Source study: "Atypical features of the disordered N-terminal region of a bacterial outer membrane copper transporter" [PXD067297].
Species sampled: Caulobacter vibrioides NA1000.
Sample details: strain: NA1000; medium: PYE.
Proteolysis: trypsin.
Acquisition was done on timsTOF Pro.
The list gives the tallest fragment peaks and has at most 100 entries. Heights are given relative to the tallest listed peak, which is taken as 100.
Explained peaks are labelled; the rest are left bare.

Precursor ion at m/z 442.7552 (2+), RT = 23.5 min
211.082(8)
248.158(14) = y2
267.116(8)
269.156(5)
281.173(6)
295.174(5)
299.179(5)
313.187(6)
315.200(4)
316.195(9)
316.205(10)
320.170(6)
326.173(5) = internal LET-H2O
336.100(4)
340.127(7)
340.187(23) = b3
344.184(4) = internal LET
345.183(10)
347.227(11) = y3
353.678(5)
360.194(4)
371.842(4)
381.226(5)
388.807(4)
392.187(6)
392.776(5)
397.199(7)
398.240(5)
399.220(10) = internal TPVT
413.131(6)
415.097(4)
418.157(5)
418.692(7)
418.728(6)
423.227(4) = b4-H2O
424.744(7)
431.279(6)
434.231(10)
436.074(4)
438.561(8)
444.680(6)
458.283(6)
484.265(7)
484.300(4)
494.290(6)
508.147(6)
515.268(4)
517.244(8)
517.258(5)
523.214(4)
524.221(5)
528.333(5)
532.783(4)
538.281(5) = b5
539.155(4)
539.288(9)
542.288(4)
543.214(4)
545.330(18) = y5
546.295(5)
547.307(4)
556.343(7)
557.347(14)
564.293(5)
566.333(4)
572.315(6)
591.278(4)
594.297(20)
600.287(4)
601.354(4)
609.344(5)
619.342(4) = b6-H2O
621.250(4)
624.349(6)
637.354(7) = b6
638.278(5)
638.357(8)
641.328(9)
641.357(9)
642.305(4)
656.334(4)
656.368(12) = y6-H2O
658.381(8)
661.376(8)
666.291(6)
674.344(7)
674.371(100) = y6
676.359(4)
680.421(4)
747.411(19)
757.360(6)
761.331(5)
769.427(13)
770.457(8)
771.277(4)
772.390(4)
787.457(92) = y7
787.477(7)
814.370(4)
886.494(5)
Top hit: PLETPVTK - 95%
Chemical formula: C40H69N9O13
Calculated monoisotopic mass: 883.5015 Da
Organism: Caulobacter vibrioides
Termini: one end was not made by the enzyme